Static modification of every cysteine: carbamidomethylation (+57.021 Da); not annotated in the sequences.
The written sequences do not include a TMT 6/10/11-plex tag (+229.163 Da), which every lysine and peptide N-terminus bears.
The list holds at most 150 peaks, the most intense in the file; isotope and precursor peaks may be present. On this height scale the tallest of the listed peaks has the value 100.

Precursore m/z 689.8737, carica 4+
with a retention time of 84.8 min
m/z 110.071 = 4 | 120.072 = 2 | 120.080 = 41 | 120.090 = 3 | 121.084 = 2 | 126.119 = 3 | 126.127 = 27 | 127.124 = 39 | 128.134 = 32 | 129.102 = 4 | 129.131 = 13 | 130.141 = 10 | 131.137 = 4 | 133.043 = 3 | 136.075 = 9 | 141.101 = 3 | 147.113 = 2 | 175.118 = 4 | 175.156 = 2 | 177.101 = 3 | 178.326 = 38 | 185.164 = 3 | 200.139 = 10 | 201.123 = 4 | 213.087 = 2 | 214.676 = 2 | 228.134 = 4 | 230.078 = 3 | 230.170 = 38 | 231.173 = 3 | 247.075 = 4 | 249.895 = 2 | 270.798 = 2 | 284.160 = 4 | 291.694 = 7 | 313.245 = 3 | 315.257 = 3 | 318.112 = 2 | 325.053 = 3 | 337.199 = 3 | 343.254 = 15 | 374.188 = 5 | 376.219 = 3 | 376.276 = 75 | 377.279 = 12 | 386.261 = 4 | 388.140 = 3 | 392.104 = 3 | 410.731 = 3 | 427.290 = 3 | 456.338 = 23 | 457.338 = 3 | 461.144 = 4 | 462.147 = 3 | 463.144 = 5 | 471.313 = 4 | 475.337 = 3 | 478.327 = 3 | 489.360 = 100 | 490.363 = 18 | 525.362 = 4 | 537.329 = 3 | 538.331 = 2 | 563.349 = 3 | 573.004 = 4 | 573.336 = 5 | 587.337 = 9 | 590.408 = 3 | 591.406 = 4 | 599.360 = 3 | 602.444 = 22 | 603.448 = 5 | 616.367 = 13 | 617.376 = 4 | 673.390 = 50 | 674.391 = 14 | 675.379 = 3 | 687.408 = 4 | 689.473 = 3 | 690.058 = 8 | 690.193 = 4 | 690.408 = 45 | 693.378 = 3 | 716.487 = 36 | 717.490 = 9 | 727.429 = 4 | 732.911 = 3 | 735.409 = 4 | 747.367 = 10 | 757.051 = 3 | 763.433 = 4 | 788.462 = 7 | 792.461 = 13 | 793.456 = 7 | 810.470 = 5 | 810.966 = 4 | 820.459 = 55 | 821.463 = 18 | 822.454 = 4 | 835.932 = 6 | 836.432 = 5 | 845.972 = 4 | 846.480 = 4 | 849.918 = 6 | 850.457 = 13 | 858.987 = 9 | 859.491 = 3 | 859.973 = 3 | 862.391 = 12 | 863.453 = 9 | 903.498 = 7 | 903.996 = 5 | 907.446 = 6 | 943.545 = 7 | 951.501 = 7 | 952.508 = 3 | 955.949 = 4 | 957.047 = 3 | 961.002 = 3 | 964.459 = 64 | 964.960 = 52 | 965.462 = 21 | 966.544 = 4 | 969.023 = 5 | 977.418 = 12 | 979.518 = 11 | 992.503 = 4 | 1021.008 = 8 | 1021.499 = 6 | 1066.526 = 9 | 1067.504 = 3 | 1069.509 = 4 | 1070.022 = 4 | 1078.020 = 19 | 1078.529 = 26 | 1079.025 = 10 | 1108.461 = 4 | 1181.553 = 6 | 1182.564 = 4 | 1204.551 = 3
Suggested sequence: LICGFMDDCKNDINILK [99%]
Elemental formula: C112[13C]12H205N26[15N]3O34S3 | Calculated monoisotopic mass: 2755.4680 Da | Precursor mass error: -0.8 ppm | Bonds covered: 14 of 16 | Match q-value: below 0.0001 | From protein: Golgi apparatus protein 1 (GLG1, Q92896) | Species: Homo sapiens | Observed mass: 2755.466 Da
Fragment annotation: 489.360 y2, 376.276 y1, 964.459 b12^2, 820.459 b5, 964.960 b12^2 13C, 673.390 b4, 120.080 F immonium, 127.124 reporter ion, 230.170 intact tag, 716.487 y4, 128.134 reporter ion, 126.127 reporter ion, 1078.529 b14^2 13C, 456.338 b2, 602.444 y3, 965.462 b12^2 13C2, 1078.020 b14^2, 821.463 b5 13C, 490.363 y2 13C, 343.254 b1, 674.391 b4 13C, 616.367 b3, 129.131 reporter ion, 792.461 a5, 377.279 y1 13C, 130.141 reporter ion, 200.139 internal-IN-28, 747.367 internal-DCKN, 1079.025 b14^2 13C2, 717.490 y4 13C, 587.337 internal-KND, 1066.526 b7, 1021.008 b13^2, 903.498 y11^2, 951.501 b6, 788.462 y9^2, 849.918 b10^2, 1181.553 b8, 969.023 y12^2, 903.996 y11^2 13C, 603.448 y3 13C, 247.075 internal-MD, 617.376 b3 13C, 955.949 b12-17^2, 1069.509 b14-17^2, 131.137 reporter ion, 1182.564 b8 13C, 228.134 internal-IN, 457.338 b2 13C, 133.043 C(cam) immonium, 230.078 internal-ND, 952.508 b6 13C, 231.173 intact tag 13C, 315.257 a1, 126.119 reporter ion, 121.084 F immonium 13C

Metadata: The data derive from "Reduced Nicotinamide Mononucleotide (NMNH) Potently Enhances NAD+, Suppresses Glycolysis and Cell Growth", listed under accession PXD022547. The material is from Homo sapiens. The sample: material: cultured cells. Digestion protease: trypsin. Fragmentation by HCD; spectra measured on Orbitrap Fusion Lumos.